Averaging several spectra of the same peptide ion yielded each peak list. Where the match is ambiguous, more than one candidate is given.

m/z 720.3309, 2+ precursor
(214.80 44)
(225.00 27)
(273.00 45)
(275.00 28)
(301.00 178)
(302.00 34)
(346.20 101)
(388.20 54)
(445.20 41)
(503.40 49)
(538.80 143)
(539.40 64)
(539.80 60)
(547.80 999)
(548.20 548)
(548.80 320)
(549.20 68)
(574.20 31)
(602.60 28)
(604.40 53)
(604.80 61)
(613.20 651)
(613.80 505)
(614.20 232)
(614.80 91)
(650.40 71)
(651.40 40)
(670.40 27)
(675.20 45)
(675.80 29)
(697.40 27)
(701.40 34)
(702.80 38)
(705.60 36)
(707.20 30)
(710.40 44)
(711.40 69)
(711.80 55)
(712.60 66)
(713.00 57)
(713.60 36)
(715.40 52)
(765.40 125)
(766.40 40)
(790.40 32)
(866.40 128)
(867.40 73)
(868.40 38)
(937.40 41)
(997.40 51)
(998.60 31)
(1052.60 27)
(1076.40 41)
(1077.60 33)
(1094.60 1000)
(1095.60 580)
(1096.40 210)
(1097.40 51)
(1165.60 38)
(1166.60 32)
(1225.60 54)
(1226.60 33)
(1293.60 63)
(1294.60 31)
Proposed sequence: DVMPMTDFDLQK
Posterior probability: 99%
Next best: n/a
Modified residues: none
Elemental formula: C62H98N14O21S2
Share of listed intensity explained: 57%
Order taken from the database: D1-V2, P4-M5
What each peak is: b3 (346.20) | y3 (388.20) | y4 (503.40) | y9-H2O 2+ (538.80) | y9 2+ (547.80) | b5 (574.20) | y10 2+ (613.20) | y5 (650.40) | y5 isotope (651.40) | b6 (675.20) | parent-H2O 2+ (711.40) | y6 (765.40) | y6 isotope (766.40) | b7 (790.40) | y7 (866.40) | y7 isotope (867.40) | b8 (937.40) | y9 (1094.60) | y9 isotope (1095.60) | b10 (1165.60) | b10 isotope (1166.60) | y10 (1225.60) | y10 isotope (1226.60) | b11 (1293.60) | b11 isotope (1294.60)

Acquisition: Sample organism: Danio rerio. Dissociation method: CID. The fragment scans are low resolution (about ±0.5 m/z).